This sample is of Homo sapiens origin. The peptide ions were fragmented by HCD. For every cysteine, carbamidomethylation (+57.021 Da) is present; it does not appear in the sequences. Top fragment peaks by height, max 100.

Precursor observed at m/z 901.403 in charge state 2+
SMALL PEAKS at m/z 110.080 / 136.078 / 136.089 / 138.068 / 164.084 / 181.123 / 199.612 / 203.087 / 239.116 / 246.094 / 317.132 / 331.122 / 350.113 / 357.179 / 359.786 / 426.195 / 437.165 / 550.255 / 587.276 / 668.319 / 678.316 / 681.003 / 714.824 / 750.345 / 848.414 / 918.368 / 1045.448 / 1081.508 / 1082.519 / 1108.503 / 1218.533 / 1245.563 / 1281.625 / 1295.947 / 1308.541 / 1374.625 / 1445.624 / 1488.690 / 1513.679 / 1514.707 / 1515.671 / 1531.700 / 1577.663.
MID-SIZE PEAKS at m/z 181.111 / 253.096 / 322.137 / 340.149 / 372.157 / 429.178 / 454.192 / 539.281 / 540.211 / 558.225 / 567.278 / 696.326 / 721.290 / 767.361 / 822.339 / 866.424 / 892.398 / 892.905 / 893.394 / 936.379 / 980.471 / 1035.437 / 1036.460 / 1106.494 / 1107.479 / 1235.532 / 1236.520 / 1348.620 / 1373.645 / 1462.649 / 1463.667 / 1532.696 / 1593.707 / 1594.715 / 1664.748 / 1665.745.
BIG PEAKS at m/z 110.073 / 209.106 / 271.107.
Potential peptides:
* HAMNLEAVNTYEGTHD (99%)
Modified residues: none
Molecular formula: C75H112N22O28S
Share of listed intensity explained: 84%
Backbone bonds with an ion: 14 of 15
Ion assignments: b2 (209.106), immonium H (110.073), y2 (271.107), b3-18 (322.137), y4 (429.178), a2 (181.111), y14 iso1 (1594.715), b5 (567.278), y10 (1106.494), y8 (936.379), y14 (1593.707), b7 (767.361), b8 (866.424), b4 (454.192), b3 (340.149), parent-17(2+) (892.905), b6 (696.326), y5 (558.225), y11 (1235.532), y13 (1462.649), a5 (539.281), b12 (1373.645), y6 (721.290), parent-18(2+) (892.398), y15 iso1 (1665.745), y12 (1348.620), y7 (822.339), y5-18 (540.211), b9 (980.471), y3 (372.157), y2-18 (253.096), y15 (1664.748), b14 iso1 (1532.696), b14 (1531.700), internal AMN (317.132), b5-17 (550.255), b14-18 (1513.679), y8-18 (918.368), a4 (426.195), y13-17 (1445.624), immonium Y (136.078), b8-18 (848.414), internal TH (239.116), internal NLE (357.179), b4-17 (437.165), b6-18 (678.316), internal AM (203.087), internal MN (246.094)